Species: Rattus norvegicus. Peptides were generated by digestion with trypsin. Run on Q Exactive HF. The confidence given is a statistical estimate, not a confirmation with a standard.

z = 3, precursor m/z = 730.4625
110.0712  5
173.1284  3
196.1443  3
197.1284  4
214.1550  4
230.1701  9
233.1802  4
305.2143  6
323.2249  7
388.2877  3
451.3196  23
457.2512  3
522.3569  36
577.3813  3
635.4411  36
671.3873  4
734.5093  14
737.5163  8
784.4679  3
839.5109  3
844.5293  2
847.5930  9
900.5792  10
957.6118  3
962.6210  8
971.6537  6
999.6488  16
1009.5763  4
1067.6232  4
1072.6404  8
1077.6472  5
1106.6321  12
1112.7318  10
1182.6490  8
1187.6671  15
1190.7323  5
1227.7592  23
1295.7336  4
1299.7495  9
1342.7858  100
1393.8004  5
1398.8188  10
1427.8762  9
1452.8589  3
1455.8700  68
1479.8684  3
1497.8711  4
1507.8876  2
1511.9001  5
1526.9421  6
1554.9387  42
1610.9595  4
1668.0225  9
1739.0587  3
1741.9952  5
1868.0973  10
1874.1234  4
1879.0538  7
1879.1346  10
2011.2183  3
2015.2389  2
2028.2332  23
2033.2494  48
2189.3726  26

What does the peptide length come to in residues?
11 residues.

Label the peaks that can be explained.
b6 1342.7858
b7 1455.8700
b8 1554.9387
y2 522.3569
y3 635.4411
prec 2189.3726
y1 451.3196
b5 1227.7592
b3 999.6488
y4 734.5093
b4 1112.7318
b2 900.5792
b9 1668.0225
a7 1427.8762
y5 847.5930
b1 737.5163
y6 962.6210
cleaved tag 305.2143
a8 1526.9421
a3 971.6537
y7 1077.6472
y8 1190.7323
y10 1452.8589
b10 1739.0587

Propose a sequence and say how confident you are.
1. [+304.2071]-K[+304.2071]YVLDDLVIAK[+304.2071] (confidence 99%)